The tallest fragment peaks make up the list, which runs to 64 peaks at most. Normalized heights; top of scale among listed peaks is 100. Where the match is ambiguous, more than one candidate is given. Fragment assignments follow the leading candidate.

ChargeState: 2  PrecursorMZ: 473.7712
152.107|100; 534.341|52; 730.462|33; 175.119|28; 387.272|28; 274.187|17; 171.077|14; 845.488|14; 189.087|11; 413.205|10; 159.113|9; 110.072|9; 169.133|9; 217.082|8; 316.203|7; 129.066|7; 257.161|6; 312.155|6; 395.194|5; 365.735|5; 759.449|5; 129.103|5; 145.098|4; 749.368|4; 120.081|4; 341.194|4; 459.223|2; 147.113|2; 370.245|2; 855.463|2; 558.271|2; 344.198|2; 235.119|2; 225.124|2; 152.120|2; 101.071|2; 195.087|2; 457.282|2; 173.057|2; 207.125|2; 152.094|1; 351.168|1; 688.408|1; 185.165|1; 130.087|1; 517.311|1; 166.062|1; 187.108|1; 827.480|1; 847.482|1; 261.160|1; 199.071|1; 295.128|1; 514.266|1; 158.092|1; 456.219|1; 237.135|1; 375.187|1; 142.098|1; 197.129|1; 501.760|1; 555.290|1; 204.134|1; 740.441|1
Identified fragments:
- 175.12: y1
- 274.19: y2
- 387.27: y3
- 534.34: y4
- 730.46: y5
- 365.74: y5++
- 845.49: y6
- 217.08: b2
- 413.21: b3
- 158.09: y1-NH3
- 257.16: y2-NH3
- 370.25: y3-NH3
- 517.31: y4-NH3
- 827.48: y6-H2O
- 199.07: b2-H2O
- 395.19: b3-H2O
- 189.09: a2
- 261.16: FI internal
- 312.16: DK(+68.03) internal
- 316.20: K(+68.03)F-CO internal
- 344.20: K(+68.03)F internal
- 457.28: K(+68.03)FI internal
- 459.22: DK(+68.03)F internal
- 120.08: immonium F
Candidate peptides: {"TDK(+68.03)FIVR": "very high"}
Intensity explained: 54% | Protein: Large ribosomal subunit protein uL2 (rplB, P60424) | Neutral mass: 945.528 Da

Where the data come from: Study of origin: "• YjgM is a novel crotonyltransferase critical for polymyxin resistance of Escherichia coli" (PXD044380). organism=Escherichia coli. Sample details: material: whole-cell protein; genotype: wild type; extract: crotonyl-lysine peptide enrichment. Cleaved with trypsin. Data were collected with HCD fragmentation on Q Exactive.